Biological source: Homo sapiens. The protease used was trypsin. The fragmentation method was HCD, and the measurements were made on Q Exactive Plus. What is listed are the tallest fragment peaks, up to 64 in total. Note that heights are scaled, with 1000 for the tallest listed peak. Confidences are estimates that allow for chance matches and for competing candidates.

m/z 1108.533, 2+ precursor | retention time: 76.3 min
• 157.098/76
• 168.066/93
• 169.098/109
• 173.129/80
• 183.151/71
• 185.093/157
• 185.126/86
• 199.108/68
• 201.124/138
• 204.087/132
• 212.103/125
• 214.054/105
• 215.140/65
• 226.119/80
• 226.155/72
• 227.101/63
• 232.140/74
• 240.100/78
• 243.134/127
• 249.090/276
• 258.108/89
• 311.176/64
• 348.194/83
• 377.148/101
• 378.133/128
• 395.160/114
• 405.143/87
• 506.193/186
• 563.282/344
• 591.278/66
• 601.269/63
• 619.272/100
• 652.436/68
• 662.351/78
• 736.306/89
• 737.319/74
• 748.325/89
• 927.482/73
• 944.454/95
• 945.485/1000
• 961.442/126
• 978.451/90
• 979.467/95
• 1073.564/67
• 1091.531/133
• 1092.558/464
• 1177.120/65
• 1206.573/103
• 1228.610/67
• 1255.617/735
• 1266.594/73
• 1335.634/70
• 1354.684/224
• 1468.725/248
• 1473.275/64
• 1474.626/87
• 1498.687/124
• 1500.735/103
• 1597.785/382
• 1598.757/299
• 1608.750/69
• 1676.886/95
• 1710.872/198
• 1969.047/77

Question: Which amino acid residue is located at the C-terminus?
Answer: Arginine [R].

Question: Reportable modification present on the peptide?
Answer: The answer is yes: oxidation on M2 and a heavy SILAC label on R17.

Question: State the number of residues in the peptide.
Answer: 17 residues in total.

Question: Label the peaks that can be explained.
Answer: 185.13 is y(1), 348.19 is y(2), 563.28 is y(4), 662.35 is y(5), 945.49 is y(7), 1092.56 is y(8), 1255.62 is y(9), 1354.68 is y(10), 1468.73 is y(11), 1597.79 is y(12), 1710.87 is y(13), 249.09 is b(2), 378.13 is b(3), 506.19 is b(4), 619.27 is b(5), 748.33 is b(6), 961.44 is b(8), 927.48 is y(7)-H2O, 185.09 is b(2)-CH4SO, 601.27 is b(5)-H2O, 591.28 is a(5), 215.14 is internal LE-CO, 240.10 is internal EQ-H2O, 243.13 is internal LE, 258.11 is internal EQ, 405.14 is internal M(ox)EQ

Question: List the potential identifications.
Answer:
* TM(ox)EQLENVYFPWVSQYR(+10), 0.90